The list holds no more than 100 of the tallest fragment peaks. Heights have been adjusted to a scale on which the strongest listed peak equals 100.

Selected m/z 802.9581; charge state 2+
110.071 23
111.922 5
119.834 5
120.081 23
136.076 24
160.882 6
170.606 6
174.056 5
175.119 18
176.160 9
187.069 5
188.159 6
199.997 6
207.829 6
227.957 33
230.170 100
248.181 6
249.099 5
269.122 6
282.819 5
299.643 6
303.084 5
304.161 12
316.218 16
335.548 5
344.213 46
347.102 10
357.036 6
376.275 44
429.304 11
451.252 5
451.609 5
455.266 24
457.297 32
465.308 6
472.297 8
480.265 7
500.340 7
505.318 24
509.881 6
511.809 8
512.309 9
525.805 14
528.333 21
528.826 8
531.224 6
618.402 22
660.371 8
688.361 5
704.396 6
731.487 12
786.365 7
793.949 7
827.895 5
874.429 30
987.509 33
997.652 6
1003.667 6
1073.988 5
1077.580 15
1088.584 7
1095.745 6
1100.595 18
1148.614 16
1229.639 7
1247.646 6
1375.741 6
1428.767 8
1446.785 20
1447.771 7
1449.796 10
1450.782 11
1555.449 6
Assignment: (tmt)-NLAC(cam)DALIEK(tmt) (confidence 99%)
PTMs: a TMT 6/10/11-plex tag on the N-terminus, carbamidomethylation on C4 and a TMT 6/10/11-plex tag on K10; Calculated mass: 1603.9009 Da; Cleavages seen: 8 of 9; Order not fixed by the main ion series: D5-A6
Interpreted peaks: whole tag at 230.170; b1 at 344.213; y1 at 376.275; b7 at 987.509; b2 at 457.297; b6 at 874.429; y2 at 505.318; y3 at 618.402; b3 at 528.333; b8 at 1100.595; a1 at 316.218; y8 at 1148.614; y7 at 1077.580; y4 at 731.487; a2 at 429.304; int AC(cam)D at 347.102; a4 at 660.371; b5-NH3 at 786.365; b9 at 1229.639; precursor-H2O++ at 793.949; a3 at 500.340; b4 at 688.361

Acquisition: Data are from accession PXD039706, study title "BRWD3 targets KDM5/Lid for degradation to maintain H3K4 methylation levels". The origin of the sample is Drosophila melanogaster. Sample conditions: material: embryos; time: 18-24 h after egg laying; extract: anti-HA immunoprecipitation; mixed conditions: BRWD3-HA IP and Oregon-R control IP, 3 replicates each. The enzyme used for digestion was trypsin. The mass spectrometer used was Orbitrap Fusion, with HCD as the fragmentation method.